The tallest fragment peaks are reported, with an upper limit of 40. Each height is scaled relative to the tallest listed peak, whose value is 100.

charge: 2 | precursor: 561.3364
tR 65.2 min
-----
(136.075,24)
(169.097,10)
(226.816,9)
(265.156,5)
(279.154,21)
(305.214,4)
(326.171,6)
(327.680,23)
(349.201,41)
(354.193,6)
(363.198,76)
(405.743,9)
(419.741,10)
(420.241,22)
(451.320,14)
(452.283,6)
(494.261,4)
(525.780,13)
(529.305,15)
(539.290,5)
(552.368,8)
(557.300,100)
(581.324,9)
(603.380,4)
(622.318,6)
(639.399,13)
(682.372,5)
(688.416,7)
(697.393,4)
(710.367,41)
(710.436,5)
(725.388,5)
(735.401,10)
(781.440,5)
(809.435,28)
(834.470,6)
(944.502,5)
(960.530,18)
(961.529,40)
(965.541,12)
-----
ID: [TMTpro]-EMGLVLR
Confidence: very likely
Calculated mass: 1120.6599 Da; Precursor mass error: -1.5 ppm; Explained intensity: 5%; Neutral mass: 1120.658 Da; Stretches of unproven order: M2-G3, L6-R7
Matched peaks:
-----
(136.075,24) <?>
(169.097,10) <?>
(226.816,9) <?>
(265.156,5) <?>
(279.154,21) <?>
(305.214,4) <intact tag>
(326.171,6) <?>
(327.680,23) <?>
(349.201,41) <?>
(354.193,6) <?>
(363.198,76) <?>
(405.743,9) <?>
(419.741,10) <?>
(420.241,22) <?>
(451.320,14) <?>
(452.283,6) <?>
(494.261,4) <?>
(525.780,13) <?>
(529.305,15) <?>
(539.290,5) <?>
(552.368,8) <?>
(557.300,100) <?>
(581.324,9) <?>
(603.380,4) <?>
(622.318,6) <b3>
(639.399,13) <?>
(682.372,5) <?>
(688.416,7) <y6>
(697.393,4) <?>
(710.367,41) <?>
(710.436,5) <?>
(725.388,5) <?>
(735.401,10) <b4>
(781.440,5) <?>
(809.435,28) <?>
(834.470,6) <b5>
(944.502,5) <?>
(960.530,18) <?>
(961.529,40) <?>
(965.541,12) <?>
-----

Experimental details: The protease used was trypsin. Data acquired on Orbitrap Fusion Lumos.